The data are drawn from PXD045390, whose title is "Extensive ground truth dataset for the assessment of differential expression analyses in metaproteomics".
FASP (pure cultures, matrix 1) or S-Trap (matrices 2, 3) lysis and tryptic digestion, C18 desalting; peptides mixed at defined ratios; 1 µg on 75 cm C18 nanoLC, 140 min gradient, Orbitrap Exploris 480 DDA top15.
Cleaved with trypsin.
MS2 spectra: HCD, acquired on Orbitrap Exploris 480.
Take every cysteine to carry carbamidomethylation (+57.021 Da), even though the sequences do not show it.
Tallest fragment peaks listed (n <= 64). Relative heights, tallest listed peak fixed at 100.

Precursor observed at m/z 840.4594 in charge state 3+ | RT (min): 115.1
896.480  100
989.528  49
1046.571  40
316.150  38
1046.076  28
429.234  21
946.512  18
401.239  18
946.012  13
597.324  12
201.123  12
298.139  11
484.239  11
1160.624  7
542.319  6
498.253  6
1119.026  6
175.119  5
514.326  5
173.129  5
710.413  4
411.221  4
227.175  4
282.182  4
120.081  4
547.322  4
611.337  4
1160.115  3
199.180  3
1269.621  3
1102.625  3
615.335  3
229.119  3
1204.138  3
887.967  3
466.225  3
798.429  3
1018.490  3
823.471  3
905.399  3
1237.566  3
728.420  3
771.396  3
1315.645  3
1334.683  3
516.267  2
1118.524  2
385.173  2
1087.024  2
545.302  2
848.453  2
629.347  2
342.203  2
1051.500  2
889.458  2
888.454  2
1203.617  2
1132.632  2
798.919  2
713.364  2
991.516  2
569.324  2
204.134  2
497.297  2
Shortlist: {"LSDILSVPVAVRPNWTPEEIQR": 0.99}
Mods: none
Matched intensity: 80%
Backbone bonds with an ion: 11 of 21
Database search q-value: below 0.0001
Observed mass: 2518.356 Da
Ion assignments: 175.12 y1, 545.30 y4, 771.40 y6, 1269.62 y10, 713.36 y11²⁺, 896.48 y15²⁺, 946.01 y16²⁺, 989.53 y17²⁺, 1046.08 y18²⁺, 1102.63 y19²⁺, 1160.12 y20²⁺, 201.12 b2, 316.15 b3, 429.23 b4, 542.32 b5, 629.35 b6, 728.42 b7, 887.97 y15-NH3²⁺, 298.14 b3-H2O, 411.22 b4-H2O, 611.34 b6-H2O, 710.41 b7-H2O, 173.13 a2, 401.24 a4, 514.33 a5, 199.18 internal-IL-CO, 227.18 internal-IL, 229.12 internal-DI, 342.20 internal-DIL, 946.51 y16²⁺ 13C, 1046.57 y18²⁺ 13C, 1160.62 y20²⁺ 13C